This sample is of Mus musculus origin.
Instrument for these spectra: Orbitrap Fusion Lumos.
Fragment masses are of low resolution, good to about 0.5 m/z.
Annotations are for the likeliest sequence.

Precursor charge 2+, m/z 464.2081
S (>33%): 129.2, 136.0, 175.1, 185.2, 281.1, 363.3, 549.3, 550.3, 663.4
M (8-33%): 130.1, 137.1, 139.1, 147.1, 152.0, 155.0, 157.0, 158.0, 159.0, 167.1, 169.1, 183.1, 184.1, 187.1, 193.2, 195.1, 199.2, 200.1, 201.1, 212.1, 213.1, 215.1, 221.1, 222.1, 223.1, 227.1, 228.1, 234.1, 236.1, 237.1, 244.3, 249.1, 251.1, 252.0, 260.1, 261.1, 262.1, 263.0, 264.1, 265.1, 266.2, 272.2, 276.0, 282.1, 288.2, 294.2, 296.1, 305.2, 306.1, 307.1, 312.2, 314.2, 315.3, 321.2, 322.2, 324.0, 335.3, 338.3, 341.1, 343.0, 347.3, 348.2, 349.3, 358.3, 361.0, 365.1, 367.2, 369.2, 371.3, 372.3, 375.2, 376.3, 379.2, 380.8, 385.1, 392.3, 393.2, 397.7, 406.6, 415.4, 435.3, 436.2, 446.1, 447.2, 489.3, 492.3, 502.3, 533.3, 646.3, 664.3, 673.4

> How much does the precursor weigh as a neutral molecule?
The expression (m/z − 1.00728) × 2 evaluates to 926.402 Da.

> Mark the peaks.
ion	m/z
y5+	549.3
b3-H3PO4+	281.1
y1+	175.1
y6+	663.4
y5+ M+1	550.3
precursor-H3PO4++	415.4
b2-H3PO4+	167.1
y4+	492.3
y2+	322.2
y6+ M+1	664.3
b3+	379.2
y3+	435.3

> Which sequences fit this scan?
1. S[+79.9663]PNGGLFR (prob. 99%)

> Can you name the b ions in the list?
b3.

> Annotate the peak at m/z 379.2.
m/z 379.2, ion b3+, the first 3 residues (SPN), charge 1+.

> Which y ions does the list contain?
y1, y2, y3, y4, y5 and y6.